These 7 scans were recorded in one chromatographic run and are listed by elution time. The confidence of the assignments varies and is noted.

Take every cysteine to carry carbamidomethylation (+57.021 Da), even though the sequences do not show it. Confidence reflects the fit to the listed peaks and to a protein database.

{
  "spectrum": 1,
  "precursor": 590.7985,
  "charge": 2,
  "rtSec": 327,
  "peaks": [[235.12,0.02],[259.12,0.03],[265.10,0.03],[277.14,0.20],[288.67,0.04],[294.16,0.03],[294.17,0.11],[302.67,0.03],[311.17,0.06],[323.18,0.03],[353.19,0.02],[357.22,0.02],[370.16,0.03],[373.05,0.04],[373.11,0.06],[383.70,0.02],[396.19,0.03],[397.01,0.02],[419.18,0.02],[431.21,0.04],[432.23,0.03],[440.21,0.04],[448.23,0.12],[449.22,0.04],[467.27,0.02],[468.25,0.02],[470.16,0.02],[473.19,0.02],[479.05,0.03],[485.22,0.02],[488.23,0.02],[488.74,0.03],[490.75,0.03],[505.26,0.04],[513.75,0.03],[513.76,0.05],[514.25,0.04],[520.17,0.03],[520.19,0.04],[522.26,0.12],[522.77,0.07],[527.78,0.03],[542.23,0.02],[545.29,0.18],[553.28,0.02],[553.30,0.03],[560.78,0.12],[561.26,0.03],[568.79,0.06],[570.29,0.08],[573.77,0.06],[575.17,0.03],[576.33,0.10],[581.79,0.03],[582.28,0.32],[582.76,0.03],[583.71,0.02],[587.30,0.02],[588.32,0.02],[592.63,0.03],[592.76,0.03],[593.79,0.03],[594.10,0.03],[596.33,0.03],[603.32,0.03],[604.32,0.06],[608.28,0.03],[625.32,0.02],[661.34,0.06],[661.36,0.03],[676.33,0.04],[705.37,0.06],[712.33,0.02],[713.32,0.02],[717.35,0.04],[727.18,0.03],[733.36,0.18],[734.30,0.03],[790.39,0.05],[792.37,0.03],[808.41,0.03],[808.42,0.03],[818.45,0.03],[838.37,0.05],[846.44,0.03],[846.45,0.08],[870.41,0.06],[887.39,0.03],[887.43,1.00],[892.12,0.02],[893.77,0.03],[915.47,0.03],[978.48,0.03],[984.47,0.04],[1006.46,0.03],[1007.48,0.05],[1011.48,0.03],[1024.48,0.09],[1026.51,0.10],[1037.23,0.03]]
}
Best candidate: HRPNVELCR
Confidence in the match: 99%
Molecular formula: C48H81N19O14S
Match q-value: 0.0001
Peptide ends: one end was not made by the enzyme
Stretches of unproven order: none
Assigned peaks:
* 448.23 = y3
* 676.33 = y5
* 790.39 = y6
* 887.43 = y7
* 522.26 = y8++
* 294.17 = b2
* 505.26 = b4
* 604.32 = b5
* 302.67 = b5++
* 733.36 = b6
* 846.45 = b7
* 1006.46 = b8
* 431.21 = y3-NH3
* 870.41 = y7-NH3
* 1026.51 = y8-NH3
* 513.76 = y8-NH3++
* 277.14 = b2-NH3
* 488.23 = b4-NH3
* 587.30 = b5-NH3
* 294.16 = b5-NH3++
* 705.37 = a6
* 818.45 = a7
* 978.48 = a8
* 581.79 = precursor-H2O++
* 582.28 = precursor-NH3++
* 311.17 = internal PNV
* 440.21 = internal PNVE
* 467.27 = internal RPNV
* 553.30 = internal PNVEL
* 713.32 = internal PNVELC

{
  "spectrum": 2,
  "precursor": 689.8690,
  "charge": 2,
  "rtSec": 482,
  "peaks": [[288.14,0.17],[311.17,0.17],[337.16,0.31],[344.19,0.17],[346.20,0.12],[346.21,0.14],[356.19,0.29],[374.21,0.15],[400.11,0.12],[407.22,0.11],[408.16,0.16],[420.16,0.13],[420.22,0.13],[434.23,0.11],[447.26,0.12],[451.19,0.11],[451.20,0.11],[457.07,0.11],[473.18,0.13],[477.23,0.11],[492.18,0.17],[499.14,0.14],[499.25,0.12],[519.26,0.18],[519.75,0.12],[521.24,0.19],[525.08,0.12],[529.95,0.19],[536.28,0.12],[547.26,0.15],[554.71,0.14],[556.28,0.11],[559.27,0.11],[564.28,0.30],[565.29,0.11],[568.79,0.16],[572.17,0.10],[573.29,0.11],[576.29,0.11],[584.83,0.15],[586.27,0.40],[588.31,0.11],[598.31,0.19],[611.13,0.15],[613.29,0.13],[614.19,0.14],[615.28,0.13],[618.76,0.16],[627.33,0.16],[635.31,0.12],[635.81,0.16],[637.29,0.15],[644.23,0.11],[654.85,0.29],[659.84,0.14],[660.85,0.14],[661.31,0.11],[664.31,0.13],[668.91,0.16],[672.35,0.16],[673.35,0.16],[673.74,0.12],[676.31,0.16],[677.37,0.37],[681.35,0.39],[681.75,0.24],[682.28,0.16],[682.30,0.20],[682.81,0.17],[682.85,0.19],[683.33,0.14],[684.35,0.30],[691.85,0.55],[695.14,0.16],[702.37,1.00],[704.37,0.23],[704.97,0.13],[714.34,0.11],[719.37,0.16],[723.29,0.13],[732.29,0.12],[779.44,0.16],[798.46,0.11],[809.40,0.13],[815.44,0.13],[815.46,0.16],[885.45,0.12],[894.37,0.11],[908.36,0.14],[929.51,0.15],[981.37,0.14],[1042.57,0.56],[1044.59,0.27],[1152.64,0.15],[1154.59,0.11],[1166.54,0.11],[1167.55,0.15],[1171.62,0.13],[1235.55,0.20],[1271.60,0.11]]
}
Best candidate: AHQNIIPASTGAAK
Confidence in the match: 80%
Assigned peaks:
* 346.21 = y4
* 447.26 = y5
* 702.37 = y8
* 815.46 = y9
* 1042.57 = y11
* 337.16 = b3
* 451.20 = b4
* 564.28 = b5
* 677.37 = b6
* 588.31 = y7-NH3
* 684.35 = y8-H2O
* 1152.64 = y12-H2O
* 547.26 = b5-NH3
* 681.35 = precursor-NH3++
* 356.19 = internal QNI

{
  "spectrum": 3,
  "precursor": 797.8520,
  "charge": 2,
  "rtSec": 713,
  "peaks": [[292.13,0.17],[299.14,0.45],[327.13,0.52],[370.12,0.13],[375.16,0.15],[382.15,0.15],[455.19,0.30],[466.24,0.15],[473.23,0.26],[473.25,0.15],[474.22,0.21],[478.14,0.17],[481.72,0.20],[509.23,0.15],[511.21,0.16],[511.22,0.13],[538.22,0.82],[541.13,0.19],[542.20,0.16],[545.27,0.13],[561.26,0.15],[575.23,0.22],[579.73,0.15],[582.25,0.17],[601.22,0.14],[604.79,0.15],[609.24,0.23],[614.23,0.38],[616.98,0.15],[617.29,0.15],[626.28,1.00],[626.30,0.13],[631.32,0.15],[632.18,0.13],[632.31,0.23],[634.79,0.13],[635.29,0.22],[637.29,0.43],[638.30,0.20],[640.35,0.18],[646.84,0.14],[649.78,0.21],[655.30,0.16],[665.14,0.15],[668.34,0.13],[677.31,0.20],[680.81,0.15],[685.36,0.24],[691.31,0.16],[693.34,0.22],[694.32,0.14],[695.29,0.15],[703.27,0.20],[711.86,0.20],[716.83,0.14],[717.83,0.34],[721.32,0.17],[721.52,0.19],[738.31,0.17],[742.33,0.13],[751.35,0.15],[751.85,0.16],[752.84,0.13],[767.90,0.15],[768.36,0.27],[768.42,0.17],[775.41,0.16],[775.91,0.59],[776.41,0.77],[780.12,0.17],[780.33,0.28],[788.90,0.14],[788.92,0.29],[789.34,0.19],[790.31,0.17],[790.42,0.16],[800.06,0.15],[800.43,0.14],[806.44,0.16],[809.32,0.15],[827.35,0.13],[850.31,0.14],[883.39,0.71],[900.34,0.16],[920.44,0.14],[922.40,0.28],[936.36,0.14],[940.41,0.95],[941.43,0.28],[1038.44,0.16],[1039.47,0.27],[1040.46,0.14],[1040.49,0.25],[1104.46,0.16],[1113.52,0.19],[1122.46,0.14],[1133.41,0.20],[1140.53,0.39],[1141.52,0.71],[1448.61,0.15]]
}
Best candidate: YYQTVGN[+0.9840]HASYYK
Confidence in the match: 99%
Molecular formula: C74H99N17O23
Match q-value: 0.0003
Stretches of unproven order: A9-S10
Assigned peaks:
* 473.25 = y3
* 631.32 = y5
* 768.36 = y6
* 883.39 = y7
* 940.41 = y8
* 1039.47 = y9
* 1140.53 = y10
* 634.79 = y11++
* 327.13 = b2
* 455.19 = b3
* 655.30 = b5
* 827.35 = b7
* 1122.46 = b10
* 1448.61 = b12
* 751.35 = y6-NH3
* 922.40 = y8-H2O
* 626.28 = y11-NH3++
* 538.22 = b4-H2O
* 637.29 = b5-H2O
* 694.32 = b6-H2O
* 695.29 = b6-NH3
* 809.32 = b7-H2O
* 509.23 = b9-H2O++
* 1104.46 = b10-H2O
* 299.14 = a2
* 789.34 = precursor-NH3++

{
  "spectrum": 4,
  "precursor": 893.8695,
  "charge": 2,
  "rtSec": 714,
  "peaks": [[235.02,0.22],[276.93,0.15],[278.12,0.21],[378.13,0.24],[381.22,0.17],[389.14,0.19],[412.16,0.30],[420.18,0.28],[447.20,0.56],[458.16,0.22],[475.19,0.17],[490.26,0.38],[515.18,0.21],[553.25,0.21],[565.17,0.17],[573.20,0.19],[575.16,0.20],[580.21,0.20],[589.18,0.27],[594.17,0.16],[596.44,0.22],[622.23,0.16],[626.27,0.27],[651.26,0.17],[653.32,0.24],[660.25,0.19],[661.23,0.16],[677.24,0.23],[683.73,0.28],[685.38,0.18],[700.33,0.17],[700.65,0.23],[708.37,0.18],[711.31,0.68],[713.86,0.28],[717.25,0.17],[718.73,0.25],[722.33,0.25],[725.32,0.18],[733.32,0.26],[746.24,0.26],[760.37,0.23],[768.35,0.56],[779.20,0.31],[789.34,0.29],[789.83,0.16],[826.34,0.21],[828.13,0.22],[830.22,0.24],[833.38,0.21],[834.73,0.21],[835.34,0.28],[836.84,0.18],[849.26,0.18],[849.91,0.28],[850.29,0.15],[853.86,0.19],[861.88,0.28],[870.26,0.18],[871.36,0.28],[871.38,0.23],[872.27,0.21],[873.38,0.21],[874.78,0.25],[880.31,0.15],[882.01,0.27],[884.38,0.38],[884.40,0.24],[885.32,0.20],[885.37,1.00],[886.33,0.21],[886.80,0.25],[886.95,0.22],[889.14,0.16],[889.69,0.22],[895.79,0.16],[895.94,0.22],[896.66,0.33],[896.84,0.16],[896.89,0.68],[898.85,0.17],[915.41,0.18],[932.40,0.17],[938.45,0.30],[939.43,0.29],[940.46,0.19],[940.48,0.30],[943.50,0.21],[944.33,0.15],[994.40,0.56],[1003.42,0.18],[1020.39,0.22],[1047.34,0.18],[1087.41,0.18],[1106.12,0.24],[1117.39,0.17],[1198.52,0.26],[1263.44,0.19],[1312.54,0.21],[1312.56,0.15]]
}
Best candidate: NM[+15.9949]NVN[+0.9840]SGDGIDYSQQK
Confidence in the match: 40%
Assigned peaks:
* 490.26 = y4
* 653.32 = y5
* 768.35 = y6
* 938.45 = y8
* 1312.56 = y12
* 475.19 = b4
* 458.16 = b4-NH3
* 573.20 = b5-NH3
* 1117.39 = b11-NH3
* 447.20 = a4
* 861.88 = precursor-CH4SO++
* 885.37 = precursor-NH3++

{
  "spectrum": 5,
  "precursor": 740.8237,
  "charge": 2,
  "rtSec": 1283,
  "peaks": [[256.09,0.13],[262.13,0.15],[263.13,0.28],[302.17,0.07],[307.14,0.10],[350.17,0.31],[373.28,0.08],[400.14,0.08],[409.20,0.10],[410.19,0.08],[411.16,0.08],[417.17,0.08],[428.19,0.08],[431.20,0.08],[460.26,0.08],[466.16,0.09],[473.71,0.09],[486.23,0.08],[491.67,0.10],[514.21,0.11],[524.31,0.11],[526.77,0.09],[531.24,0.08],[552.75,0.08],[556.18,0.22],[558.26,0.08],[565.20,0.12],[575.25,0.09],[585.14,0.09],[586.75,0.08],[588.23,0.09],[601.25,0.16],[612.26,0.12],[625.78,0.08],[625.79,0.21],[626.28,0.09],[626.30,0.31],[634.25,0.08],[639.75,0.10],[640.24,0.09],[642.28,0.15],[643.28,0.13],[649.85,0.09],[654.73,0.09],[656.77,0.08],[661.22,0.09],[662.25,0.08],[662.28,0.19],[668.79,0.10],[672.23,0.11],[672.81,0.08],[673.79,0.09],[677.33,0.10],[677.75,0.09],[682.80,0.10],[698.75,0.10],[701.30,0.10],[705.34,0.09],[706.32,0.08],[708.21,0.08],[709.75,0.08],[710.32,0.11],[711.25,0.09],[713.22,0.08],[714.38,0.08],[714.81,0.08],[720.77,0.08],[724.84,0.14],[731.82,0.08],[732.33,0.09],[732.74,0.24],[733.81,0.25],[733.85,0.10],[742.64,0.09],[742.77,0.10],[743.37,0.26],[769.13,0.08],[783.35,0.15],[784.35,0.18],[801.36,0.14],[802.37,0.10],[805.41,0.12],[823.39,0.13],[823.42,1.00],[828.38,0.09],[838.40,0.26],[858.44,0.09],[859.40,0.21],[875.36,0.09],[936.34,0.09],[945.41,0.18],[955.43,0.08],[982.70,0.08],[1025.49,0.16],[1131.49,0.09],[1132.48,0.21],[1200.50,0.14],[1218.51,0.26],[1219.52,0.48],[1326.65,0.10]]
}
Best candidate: THSTSSSLGSGESPF
Confidence in the match: 60%
Assigned peaks:
* 263.13 = y2
* 350.17 = y3
* 601.25 = b6
* 801.36 = b8
* 945.41 = b10
* 1131.49 = b12
* 1218.51 = b13
* 662.28 = y7-H2O
* 783.35 = b8-H2O
* 1200.50 = b13-H2O
* 731.82 = precursor-H2O++

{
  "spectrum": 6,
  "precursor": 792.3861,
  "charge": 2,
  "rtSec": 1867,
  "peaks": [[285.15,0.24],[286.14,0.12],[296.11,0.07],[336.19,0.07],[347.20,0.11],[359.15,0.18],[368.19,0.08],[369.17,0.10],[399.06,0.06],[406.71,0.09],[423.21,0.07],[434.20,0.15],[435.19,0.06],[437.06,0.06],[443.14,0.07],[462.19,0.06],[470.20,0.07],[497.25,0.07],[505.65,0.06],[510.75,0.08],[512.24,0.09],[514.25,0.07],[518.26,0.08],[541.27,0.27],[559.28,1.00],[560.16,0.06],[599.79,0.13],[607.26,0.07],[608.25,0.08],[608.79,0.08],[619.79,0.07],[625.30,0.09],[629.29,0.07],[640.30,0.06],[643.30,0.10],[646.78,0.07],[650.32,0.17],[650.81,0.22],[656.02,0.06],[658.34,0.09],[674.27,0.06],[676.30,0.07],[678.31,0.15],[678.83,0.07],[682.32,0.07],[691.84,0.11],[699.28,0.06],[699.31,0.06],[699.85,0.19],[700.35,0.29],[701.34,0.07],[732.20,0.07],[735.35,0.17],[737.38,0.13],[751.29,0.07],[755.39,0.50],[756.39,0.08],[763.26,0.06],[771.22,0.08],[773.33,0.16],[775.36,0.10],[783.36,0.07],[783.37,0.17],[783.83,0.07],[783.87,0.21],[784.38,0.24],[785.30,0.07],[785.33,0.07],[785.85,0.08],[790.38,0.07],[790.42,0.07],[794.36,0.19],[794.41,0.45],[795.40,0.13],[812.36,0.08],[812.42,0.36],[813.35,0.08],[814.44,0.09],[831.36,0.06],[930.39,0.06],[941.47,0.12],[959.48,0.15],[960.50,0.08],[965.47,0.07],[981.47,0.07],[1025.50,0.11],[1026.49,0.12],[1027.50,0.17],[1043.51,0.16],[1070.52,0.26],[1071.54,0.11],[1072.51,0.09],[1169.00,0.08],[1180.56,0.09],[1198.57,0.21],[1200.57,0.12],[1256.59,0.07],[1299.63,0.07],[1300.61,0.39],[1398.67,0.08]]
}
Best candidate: not identified

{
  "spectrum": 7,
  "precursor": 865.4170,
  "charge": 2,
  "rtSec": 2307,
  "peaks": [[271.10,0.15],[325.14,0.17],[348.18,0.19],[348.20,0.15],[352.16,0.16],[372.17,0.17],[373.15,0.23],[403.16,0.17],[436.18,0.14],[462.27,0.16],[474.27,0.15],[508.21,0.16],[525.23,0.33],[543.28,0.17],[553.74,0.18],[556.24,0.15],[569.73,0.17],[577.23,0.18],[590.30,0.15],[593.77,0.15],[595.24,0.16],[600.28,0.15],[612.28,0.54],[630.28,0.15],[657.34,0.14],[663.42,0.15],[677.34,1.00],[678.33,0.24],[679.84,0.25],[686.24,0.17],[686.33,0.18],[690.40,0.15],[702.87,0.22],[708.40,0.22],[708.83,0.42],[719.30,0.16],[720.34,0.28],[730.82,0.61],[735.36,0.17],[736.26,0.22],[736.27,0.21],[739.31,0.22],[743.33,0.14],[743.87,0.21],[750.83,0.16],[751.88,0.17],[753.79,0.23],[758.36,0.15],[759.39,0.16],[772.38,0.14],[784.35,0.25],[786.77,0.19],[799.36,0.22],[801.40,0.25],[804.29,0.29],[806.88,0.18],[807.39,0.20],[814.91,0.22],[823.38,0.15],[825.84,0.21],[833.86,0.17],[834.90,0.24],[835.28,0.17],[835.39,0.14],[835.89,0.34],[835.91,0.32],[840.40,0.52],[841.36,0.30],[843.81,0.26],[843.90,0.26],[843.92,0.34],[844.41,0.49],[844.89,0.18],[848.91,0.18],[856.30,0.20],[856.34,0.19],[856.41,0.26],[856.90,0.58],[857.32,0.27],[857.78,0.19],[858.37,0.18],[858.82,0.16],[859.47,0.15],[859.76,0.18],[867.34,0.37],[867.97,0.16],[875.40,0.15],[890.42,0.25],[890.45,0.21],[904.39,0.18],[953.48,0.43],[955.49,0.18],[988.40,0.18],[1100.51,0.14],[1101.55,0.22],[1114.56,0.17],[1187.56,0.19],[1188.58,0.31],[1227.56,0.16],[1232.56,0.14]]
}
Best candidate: EGGQK[+43.0058]SFLYSELSNK
Confidence in the match: 90%
Molecular formula: C75H116N20O27
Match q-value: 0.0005
Stretches of unproven order: E1-G2, K5-S6, E11-L12, S13-K15
Assigned peaks:
* 348.18 = y3
* 590.30 = y5
* 677.34 = y6
* 840.40 = y7
* 953.48 = y8
* 679.84 = y11++
* 743.87 = y12++
* 772.38 = y13++
* 630.28 = b6
* 890.45 = b8
* 823.38 = y7-NH3
* 735.36 = y12-NH3++
* 525.23 = b5-H2O
* 612.28 = b6-H2O
* 856.41 = precursor-H2O++
* 856.90 = precursor-NH3++

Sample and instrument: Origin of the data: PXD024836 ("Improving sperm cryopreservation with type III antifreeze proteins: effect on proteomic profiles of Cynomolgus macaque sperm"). Digestion: trypsin. Measured on timsTOF Pro.